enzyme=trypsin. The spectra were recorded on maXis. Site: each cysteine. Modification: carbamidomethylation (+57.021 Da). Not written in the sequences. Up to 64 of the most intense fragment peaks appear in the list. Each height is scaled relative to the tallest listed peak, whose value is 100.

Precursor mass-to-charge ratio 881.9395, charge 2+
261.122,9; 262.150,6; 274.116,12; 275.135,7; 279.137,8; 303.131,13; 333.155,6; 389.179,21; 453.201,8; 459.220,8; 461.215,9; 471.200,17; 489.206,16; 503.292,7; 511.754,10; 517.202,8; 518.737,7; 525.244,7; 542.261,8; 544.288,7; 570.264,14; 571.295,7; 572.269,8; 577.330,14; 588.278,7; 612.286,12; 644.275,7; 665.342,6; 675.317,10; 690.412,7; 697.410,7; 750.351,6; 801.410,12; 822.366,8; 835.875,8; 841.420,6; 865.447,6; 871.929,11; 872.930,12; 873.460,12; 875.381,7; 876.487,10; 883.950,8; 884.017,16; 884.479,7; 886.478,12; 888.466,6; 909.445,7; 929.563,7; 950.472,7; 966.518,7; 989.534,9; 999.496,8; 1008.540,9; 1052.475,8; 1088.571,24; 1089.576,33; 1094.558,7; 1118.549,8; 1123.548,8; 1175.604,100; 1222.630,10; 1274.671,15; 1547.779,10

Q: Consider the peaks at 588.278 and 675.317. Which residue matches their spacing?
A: The match is serine (S): gap 87.039, residue mass 87.032.

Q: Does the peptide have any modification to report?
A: None to report.

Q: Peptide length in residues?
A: It contains 15 residues.

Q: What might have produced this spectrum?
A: SQSWVSPDWLTSLTR, 99%

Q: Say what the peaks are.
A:
- y10, 1175.604
- y9, 1088.571
- b4-H2O, 471.200
- b4, 489.206
- y11, 1274.671
- y5, 577.330
- b5-H2O, 570.264
- b3, 303.131
- precursor-H2O²⁺, 872.930
- y13, 1547.779
- b6, 675.317
- y7, 876.487
- a4, 461.215
- y6, 690.412
- a3, 275.135
- b5, 588.278

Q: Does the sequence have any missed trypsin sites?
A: It has none.

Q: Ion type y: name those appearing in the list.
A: y5, y6, y7, y9, y10, y11 and y13.